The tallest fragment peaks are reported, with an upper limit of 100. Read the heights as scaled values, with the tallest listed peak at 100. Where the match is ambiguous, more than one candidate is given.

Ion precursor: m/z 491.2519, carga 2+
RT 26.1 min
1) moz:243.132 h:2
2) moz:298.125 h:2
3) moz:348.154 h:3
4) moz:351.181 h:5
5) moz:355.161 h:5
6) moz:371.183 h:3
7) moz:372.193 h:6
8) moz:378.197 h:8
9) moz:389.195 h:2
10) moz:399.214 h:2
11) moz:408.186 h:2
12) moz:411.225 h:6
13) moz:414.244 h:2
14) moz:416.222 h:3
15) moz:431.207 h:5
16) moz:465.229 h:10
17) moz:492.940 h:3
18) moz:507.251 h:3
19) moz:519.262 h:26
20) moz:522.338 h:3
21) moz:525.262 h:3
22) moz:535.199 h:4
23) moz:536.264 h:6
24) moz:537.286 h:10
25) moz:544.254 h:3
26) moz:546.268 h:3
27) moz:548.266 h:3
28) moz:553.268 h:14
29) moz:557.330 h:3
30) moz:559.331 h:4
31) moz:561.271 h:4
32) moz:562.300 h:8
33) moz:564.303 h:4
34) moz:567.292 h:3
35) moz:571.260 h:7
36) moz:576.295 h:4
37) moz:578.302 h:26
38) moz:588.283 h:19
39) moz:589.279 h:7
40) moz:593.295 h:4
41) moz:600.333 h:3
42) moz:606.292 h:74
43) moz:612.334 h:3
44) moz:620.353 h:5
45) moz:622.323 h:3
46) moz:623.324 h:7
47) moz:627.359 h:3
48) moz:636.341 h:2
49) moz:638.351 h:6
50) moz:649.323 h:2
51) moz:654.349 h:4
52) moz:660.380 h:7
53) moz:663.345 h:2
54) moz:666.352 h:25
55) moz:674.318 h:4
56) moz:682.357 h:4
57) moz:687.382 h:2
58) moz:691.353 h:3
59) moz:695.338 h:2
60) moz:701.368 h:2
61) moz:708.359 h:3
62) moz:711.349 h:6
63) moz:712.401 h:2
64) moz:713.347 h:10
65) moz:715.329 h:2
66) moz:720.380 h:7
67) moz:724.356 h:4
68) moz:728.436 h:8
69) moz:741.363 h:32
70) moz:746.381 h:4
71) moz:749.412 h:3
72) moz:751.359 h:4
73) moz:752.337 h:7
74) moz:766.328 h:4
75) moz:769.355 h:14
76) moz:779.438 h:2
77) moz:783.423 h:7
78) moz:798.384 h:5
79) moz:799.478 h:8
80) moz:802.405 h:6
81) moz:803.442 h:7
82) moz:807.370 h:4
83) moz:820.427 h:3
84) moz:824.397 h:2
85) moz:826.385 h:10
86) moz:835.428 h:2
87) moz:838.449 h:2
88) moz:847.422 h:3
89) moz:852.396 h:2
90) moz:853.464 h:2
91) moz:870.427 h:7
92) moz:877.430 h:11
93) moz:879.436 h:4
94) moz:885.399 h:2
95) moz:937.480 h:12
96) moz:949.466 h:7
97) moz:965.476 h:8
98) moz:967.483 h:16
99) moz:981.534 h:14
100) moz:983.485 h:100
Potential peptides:
* LVYTEGGSR: firm
Modifications: none
Calculated mass: 980.4927 Da
Backbone bonds with an ion: 5 of 8
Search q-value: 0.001
Organism: Homo sapiens
Order not shown by the fragments: L1-V2, Y3-E5
Assignments: 769.355: y7 | 606.292: b5 | 663.345: b6 | 720.380: b7 | 807.370: b8 | 589.279: y6-NH3 | 751.359: y7-H2O | 752.337: y7-NH3 | 588.283: b5-H2O

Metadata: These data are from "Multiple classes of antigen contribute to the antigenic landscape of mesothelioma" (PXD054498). The biological source of the sample is Homo sapiens. Experimental condition: material: pleural effusion cells; clinical group: epithelioid malignant pleural mesothelioma; extract: HLA class I peptides (W6/32 immunoprecipitation). Peptides analyzed as is, no protease digest. Instrument = Bruker Daltonics timsTOF series.